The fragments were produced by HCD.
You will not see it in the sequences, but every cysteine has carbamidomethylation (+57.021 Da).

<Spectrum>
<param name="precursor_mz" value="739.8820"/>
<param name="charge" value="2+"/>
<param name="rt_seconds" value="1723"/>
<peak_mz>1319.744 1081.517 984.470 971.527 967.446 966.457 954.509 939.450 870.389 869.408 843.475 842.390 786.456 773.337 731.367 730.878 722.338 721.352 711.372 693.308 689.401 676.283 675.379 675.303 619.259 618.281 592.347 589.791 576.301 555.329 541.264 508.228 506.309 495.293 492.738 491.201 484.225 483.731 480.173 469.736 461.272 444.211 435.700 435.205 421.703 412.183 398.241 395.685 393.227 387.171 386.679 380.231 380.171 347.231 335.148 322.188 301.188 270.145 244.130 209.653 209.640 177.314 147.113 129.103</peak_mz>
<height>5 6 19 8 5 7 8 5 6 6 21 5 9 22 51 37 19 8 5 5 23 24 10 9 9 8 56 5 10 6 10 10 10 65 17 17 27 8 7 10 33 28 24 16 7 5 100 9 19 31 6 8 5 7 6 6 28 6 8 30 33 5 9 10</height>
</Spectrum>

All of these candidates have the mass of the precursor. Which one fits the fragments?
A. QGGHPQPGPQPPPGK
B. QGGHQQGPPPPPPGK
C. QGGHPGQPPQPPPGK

B, i.e. QGGHQQGPPPPPPGK.

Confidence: 0.99
Identified fragments: y1-H2O+ at 129.103, y1+ at 147.113, y3+ at 301.188, b4+ at 380.171, y4-H2O+ at 380.231, b8-H2O++ at 386.679, b8-NH3++ at 387.171, b8++ at 395.685, y4+ at 398.241, b9-H2O++ at 435.205, b9-NH3++ at 435.700, b9++ at 444.211, b10-H2O++ at 483.731, b10-NH3++ at 484.225, b5-NH3+ at 491.201, b10++ at 492.738, y5+ at 495.293, b5+ at 508.228, b11++ at 541.264, b12++ at 589.791, y6+ at 592.347, b6-H2O+ at 618.281, b6-NH3+ at 619.259, b7-H2O+ at 675.303, b7-NH3+ at 676.283, y7+ at 689.401, b7+ at 693.308, parent-H2O++ at 730.878, parent-NH3++ at 731.367, b8-NH3+ at 773.337, y8+ at 786.456, y9+ at 843.475, b9-H2O+ at 869.408, b9-NH3+ at 870.389, y10-NH3+ at 954.509, b10-H2O+ at 966.457, b10-NH3+ at 967.446, y10+ at 971.527, b10+ at 984.470, b11+ at 1081.517